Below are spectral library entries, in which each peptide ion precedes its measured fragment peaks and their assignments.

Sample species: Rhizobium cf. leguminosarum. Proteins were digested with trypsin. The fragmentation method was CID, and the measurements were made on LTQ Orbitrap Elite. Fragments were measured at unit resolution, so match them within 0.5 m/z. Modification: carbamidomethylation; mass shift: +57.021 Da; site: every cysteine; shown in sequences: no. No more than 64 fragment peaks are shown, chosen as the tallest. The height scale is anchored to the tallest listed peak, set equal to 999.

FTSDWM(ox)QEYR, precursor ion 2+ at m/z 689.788
220.85 129
248.92 158 b2
270.01 71
318.00 87 b3-H2O
338.09 270 y2
360.01 70
451.02 115 b4
464.64 148 y6²⁺
465.08 109
467.10 186 y3
473.12 96
476.10 80
522.02 70 y7²⁺
554.51 73
556.73 421
557.11 242
565.61 610 y8²⁺
566.11 212
595.18 333 y4
596.20 89 y4 isotope
603.69 110
604.16 191
607.24 66 y9-H2O²⁺
609.12 96
616.18 286 y9²⁺
616.52 168
625.23 70
637.12 142 b5
639.57 97
648.62 99
649.21 78
657.74 210
658.18 197
658.69 80
663.16 81
671.75 659
672.19 475
672.61 118
673.19 115
680.76 999 parent-H2O²⁺
681.19 646
695.27 72
742.21 459 y5
743.25 112 y5 isotope
784.20 111 b6
834.33 146
835.28 67
895.36 75 b7-NH3
902.29 87
928.34 474 y6
929.36 186 y6 isotope
1008.35 152
1009.35 177
1010.35 97
1023.29 72 b8-H2O
1041.36 77 b8
1043.39 236 y7
1044.45 117 y7 isotope
1107.64 76
1108.36 117
1109.29 79
1130.38 851 y8
1131.37 607 y8 isotope
1207.42 100
P(correct): 0.99

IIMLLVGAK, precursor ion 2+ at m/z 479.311
198.86 209 a2
199.80 16
217.98 14 y2
226.97 235 b2
227.92 15
274.87 46 y3
312.98 17
313.94 10
357.98 63 b3
366.00 35 y7²⁺
374.02 58 y4
434.09 23
441.42 40
443.10 17
450.89 17
461.01 33
462.00 23
469.54 19
469.94 18
487.15 70 y5
488.15 15 y5 isotope
563.85 10
584.12 41 b5
600.18 101 y6
601.28 27 y6 isotope
683.21 39 b6
731.27 999 y7
732.21 225 y7 isotope
740.19 13
811.27 19 b8
844.43 51 y8
845.34 11 y8 isotope
P(correct): 0.99